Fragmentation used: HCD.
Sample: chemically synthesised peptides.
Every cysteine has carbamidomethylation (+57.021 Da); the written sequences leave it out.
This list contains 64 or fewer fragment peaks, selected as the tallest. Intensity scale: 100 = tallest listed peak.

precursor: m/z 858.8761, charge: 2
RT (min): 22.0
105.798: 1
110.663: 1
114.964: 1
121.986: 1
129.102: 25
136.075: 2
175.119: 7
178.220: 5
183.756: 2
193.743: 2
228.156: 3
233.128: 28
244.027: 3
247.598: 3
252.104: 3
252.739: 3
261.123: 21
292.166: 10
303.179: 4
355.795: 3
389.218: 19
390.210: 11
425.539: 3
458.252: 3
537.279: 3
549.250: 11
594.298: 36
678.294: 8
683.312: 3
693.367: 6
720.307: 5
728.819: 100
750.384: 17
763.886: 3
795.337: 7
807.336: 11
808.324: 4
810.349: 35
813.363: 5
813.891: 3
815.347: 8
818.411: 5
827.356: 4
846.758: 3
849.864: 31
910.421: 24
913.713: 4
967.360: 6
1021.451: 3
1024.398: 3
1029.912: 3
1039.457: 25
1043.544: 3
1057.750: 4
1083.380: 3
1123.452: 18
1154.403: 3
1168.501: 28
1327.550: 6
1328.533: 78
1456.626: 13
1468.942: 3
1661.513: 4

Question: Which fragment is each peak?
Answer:
ion	m/z
y1 +R	175.119
y2 +Q	303.179
y3 +S	390.210
y4 +F	537.279
y5 +G	594.298
y6 +V	693.367
y7 +G	750.384
y8 +C	910.421
y9 +E	1039.457
y10 +E	1168.501
y11 +C	1328.533
y12 +K	1456.626
y12²⁺	728.819
y13²⁺ +Y	810.349
b2 +PY	261.123
b3 +K	389.218
b4 +C	549.250
b5 +E	678.294
b6 +E	807.336
b7 +C	967.360
b8 +G	1024.398
b9 +V	1123.452
b11 +GF	1327.550
y9-H2O	1021.451
y12-NH3²⁺	720.307
a2	233.128
p-H2O²⁺	849.864
internal-YK	292.166
imm(Y)	136.075

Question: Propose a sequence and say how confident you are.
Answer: PYKCEECGVGFSQR
Match confidence: 0.99

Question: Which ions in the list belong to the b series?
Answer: b2, b3, b4, b5, b6, b7, b8, b9 and b11.

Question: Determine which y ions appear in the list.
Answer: y1, y2, y3, y4, y5, y6, y7, y8, y9, y10, y11, y12 and y13.

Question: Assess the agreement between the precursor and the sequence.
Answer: Theoretical m/z = 858.8771, thus error = -1.1 ppm.